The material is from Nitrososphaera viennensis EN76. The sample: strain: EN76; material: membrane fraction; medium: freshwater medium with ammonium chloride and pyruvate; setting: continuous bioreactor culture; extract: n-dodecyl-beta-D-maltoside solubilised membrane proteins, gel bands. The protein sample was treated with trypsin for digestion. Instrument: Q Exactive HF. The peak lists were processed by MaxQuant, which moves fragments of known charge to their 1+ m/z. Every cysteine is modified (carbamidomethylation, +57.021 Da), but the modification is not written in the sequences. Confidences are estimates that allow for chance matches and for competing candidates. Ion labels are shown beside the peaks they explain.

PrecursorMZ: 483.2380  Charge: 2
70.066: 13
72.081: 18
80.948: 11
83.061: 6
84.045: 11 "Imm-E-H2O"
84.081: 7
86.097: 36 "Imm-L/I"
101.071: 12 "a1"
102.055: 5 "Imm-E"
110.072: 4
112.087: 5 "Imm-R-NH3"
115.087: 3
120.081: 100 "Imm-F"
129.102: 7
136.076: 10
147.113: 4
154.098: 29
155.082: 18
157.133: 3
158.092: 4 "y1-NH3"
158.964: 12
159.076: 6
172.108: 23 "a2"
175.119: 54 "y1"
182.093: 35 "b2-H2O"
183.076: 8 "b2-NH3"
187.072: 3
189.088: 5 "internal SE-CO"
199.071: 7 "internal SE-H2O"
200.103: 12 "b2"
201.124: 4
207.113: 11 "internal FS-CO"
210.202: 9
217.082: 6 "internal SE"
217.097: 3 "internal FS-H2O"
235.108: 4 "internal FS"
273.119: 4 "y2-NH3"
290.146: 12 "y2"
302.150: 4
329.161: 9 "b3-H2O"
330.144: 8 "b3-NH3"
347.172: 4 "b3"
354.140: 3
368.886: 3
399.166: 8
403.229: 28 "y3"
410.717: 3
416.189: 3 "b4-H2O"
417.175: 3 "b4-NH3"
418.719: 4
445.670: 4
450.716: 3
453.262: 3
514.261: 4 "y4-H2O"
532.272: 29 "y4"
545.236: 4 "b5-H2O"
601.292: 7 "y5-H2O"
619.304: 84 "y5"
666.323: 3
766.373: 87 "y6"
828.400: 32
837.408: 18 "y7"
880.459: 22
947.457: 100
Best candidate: QAFSELDR (prob. 99%)
Mods: none
Elemental formula: C41H64N12O15
Theoretical neutral mass: 964.4614 Da
Order not fixed by the main ion series: none